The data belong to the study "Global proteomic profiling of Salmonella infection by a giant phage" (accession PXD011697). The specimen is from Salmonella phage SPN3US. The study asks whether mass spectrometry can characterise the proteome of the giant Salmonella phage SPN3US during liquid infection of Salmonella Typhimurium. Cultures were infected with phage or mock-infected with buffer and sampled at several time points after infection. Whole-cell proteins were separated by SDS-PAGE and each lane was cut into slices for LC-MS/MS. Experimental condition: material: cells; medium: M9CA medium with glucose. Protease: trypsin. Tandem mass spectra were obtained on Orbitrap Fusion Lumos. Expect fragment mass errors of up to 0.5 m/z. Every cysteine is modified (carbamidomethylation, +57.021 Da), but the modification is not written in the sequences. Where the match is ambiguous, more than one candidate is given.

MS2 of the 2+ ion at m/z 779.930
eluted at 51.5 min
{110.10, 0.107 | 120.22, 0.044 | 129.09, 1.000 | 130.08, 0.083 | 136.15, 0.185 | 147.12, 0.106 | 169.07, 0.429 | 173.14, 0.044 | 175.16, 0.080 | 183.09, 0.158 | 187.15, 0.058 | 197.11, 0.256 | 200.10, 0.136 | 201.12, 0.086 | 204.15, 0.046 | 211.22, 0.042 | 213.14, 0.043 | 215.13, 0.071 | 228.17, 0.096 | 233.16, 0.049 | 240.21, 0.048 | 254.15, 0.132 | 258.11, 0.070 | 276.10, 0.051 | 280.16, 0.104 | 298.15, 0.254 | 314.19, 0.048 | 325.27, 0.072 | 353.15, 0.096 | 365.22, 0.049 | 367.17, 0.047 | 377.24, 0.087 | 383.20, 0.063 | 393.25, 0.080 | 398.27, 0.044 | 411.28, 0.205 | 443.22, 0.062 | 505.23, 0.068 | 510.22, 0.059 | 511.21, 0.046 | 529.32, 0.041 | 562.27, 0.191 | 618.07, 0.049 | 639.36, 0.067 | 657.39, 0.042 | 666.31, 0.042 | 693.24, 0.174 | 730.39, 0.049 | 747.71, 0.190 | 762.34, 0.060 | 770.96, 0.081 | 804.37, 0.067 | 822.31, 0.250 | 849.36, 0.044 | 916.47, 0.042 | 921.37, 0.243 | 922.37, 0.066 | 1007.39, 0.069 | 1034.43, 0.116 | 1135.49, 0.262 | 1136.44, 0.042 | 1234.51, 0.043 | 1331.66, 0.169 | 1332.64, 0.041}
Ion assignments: 147.12 y1, 276.10 y2, 377.24 y3, 505.23 y5, 562.27 y6, 693.24 y7, 822.31 y8, 921.37 y9, 1034.43 y10, 1135.49 y11, 1234.51 y12, 1331.66 y13, 666.31 y13 2+, 730.39 y14 2+, 228.17 b2, 325.27 b3, 129.09 y1-H2O, 258.11 y2-H2O, 804.37 y8-H2O, 211.22 b2-NH3, 200.10 a2, 770.96 p-H2O 2+, 922.37 y9 M+1, 1136.44 y11 M+1, 1332.64 y13 M+1
Match: VKPVTLVEMGGATEK
How sure: 99%
Other candidates: none close
Elemental formula: C68H119N17O22S | Theoretical neutral mass: 1557.8436 Da | Share of listed intensity explained: 49% | Protein match: Putative DNA-directed RNA polymerase beta' subunit (SPN3US_0035, G5DEC8) | Species: Salmonella phage | Measured neutral mass: 1557.845 Da | Stretches of unproven order: G11-A12